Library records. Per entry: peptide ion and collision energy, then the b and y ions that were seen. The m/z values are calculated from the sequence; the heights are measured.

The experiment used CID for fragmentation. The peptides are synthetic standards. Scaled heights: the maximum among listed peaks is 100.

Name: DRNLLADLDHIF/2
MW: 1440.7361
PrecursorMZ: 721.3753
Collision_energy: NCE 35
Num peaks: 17
416.229 3 y3
499.262 1 b4
531.256 2 y4
582.294 100 b10(2+)
585.811 17 y10(2+)
612.346 5 b5
638.836 62 b11(2+)
644.340 9 y5
663.862 18 y11(2+)
683.383 7 b6
759.367 3 y6
798.410 18 b7
830.404 4 y7
911.495 6 b8
943.488 3 y8
1026.521 22 b9
1163.580 8 b10

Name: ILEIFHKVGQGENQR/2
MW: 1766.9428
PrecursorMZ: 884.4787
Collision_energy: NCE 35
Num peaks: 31
303.178 1 y2
356.218 9 b3
417.220 11 y3
441.266 2 b7(2+)
469.302 3 b4
508.268 3 y9(2+)
546.263 2 y4
576.797 14 y10(2+)
603.284 19 y5
616.370 4 b5
650.331 14 y11(2+)
706.873 27 y12(2+)
731.343 9 y6
753.429 38 b6
771.395 22 y13(2+)
788.365 100 y7
797.423 1 b14(2+)
827.937 12 y14(2+)
887.433 8 y8
980.593 29 b8
1015.528 66 y9
1037.614 6 b9
1152.587 53 y10
1165.673 12 b10
1222.694 2 b11
1299.655 27 y11
1351.737 8 b12
1412.739 3 y12
1465.780 2 b13
1541.782 2 y13
1593.838 4 b14

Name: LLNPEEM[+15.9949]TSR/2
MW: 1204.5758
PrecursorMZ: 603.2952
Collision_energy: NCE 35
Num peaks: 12
227.175 12 b2
341.218 24 b3
363.199 2 y3
433.190 11 y7(2+)
490.211 81 y8(2+)
510.234 3 y4
546.753 4 y9(2+)
639.277 4 y5
696.356 2 b6
768.319 2 y6
865.372 100 y7
979.415 41 y8

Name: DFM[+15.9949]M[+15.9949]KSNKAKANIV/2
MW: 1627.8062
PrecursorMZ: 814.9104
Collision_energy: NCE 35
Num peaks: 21
410.138 4 b3
544.345 5 y5
557.173 4 b4
607.289 5 b10(2+)
610.345 5 y11(2+)
615.382 5 y6
642.807 7 b11(2+)
683.863 5 y12(2+)
685.268 4 b5
699.829 23 b12(2+)
743.477 12 y7
756.371 100 b13(2+)
757.397 35 y13(2+)
772.300 2 b6
857.520 2 y8
886.343 12 b7
944.552 9 y9
1014.438 4 b8
1072.647 4 y10
1085.475 4 b9
1213.570 5 b10

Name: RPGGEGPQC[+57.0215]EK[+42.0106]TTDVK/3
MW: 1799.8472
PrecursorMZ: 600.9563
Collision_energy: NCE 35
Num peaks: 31
246.181 27 y2
254.161 7 b2
326.164 8 b7(2+)
361.208 13 y3
367.208 5 y6(2+)
368.204 1 b4
390.193 54 b8(2+)
431.729 3 y7(2+)
462.256 30 y4
470.209 43 b9(2+)
497.247 12 b5
511.745 31 y8(2+)
534.730 47 b10(2+)
554.268 22 b6
563.304 44 y5
619.783 40 b11(2+)
624.300 9 y10(2+)
651.321 1 b7
652.811 12 y11(2+)
670.307 46 b12(2+)
720.830 23 b13(2+)
733.409 39 y6
774.354 11 y14(2+)
778.344 100 b14(2+)
779.379 39 b8
827.878 72 b15(2+)
862.452 30 y7
939.410 4 b9
1022.482 34 y8
1068.453 5 b10
1150.541 2 y9

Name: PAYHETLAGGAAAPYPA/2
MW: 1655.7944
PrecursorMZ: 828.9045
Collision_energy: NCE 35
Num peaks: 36
332.160 4 b3
350.171 3 y3
447.224 22 y4
469.219 4 b4
470.730 5 b9(2+)
499.241 3 b10(2+)
518.261 18 y5
534.759 3 b11(2+)
570.278 8 b12(2+)
589.298 6 y6
598.262 5 b5
605.796 10 b13(2+)
654.323 13 b14(2+)
660.335 14 y7
663.328 10 y14(2+)
699.310 12 b6
717.357 19 y8
735.854 44 b15(2+)
744.859 7 y15(2+)
774.378 29 y9
780.378 17 y16(2+)
784.381 100 b16(2+)
812.394 12 b7
845.415 4 y10
883.431 15 b8
940.452 5 b9
958.499 8 y11
997.474 11 b10
1059.547 5 y12
1068.511 16 b11
1139.548 34 b12
1188.589 2 y13
1210.585 79 b13
1307.638 4 b14
1325.648 4 y14
1470.701 32 b15

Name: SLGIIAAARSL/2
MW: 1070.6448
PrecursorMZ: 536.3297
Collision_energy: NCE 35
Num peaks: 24
201.123 9 b2
219.134 26 y2
258.145 14 b3
259.158 2 y5(2+)
351.219 2 y7(2+)
371.229 42 b4
375.235 27 y3
407.761 1 y8(2+)
427.266 31 b9(2+)
436.272 3 y9(2+)
446.272 36 y4
470.782 37 b10(2+)
484.313 45 b5
492.814 9 y10(2+)
517.309 44 y5
555.350 19 b6
588.346 68 y6
626.387 21 b7
697.424 17 b8
701.430 100 y7
814.515 3 y8
853.525 69 b9
871.536 21 y9
940.557 12 b10

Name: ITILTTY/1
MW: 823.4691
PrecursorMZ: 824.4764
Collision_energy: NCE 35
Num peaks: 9
283.129 8 y2
328.223 20 b3
384.177 14 y3
441.307 49 b4
497.261 31 y4
542.355 51 b5
610.345 24 y5
643.403 100 b6
711.392 4 y6